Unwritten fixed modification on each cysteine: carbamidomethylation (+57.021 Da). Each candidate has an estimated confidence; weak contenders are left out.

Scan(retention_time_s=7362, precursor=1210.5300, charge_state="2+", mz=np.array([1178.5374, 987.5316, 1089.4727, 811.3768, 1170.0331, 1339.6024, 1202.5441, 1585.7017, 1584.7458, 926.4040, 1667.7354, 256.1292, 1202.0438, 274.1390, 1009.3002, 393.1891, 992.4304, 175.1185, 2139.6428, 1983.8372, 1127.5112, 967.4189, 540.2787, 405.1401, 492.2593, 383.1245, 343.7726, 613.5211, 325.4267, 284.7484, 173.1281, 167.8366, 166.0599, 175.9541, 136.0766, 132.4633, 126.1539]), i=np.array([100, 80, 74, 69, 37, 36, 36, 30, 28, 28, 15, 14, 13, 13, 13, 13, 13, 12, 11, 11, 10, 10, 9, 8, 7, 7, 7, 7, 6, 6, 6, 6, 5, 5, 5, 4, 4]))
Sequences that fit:
* TATVGGAMM[Oxidation]GSTHIYDMSTVMSR - 55%
* TATVGGAM[Oxidation]MGSTHIYDMSTVMSR - 45%
The fragments leave the site open.
Source protein: Splicing factor 3B subunit 2 (SF3B2, Q13435)
Position in protein: 792-814
Species: Homo sapiens
Neutral mass: 2419.045 Da
Annotation (first sequence): imm Y at 136.0766, y1 at 175.1185, b3-H2O at 256.1292, b3 at 274.1390, y3 at 393.1891, y4 at 492.2593, b7-H2O at 540.2787, y7 at 811.3768, y8 at 926.4040, y17²⁺ at 967.4189, y9 at 1089.4727, precursor-CH4SO²⁺ at 1178.5374, precursor-NH3²⁺ at 1202.0438, y10 at 1202.5441, y11 at 1339.6024

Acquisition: Sample species: Homo sapiens. Conditions of this sample: run type: fraction series; strain: HEK293; material: cells; dose: 250 µg peptide; fraction: 06. The digestion used trypsin. Fragmentation mode: HCD.